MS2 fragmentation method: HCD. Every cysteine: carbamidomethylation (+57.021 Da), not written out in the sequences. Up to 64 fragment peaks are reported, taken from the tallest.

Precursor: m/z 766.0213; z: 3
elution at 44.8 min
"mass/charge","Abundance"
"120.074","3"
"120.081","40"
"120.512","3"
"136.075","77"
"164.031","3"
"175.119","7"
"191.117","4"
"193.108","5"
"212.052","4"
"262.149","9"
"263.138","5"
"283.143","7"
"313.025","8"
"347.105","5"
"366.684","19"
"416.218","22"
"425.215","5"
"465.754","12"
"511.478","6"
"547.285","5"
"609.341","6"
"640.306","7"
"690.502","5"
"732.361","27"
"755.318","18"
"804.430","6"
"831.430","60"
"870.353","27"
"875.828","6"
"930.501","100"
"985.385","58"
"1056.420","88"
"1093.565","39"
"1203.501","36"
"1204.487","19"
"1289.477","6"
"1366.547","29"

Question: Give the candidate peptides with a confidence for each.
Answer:
* PPPPGTQGVVYFADDDNTYSR - secure

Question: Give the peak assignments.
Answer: b10 at 930.50, y9 at 1056.42, imm. Y at 136.08, b9 at 831.43, y8 at 985.39, imm. F at 120.08, b11 at 1093.57, y10 at 1203.50, y11 at 1366.55, b8 at 732.36, y7 at 870.35, y6 at 755.32, y2 at 262.15, y5 at 640.31, y1 at 175.12, b6 at 547.29, y3 at 425.22, VY internal at 263.14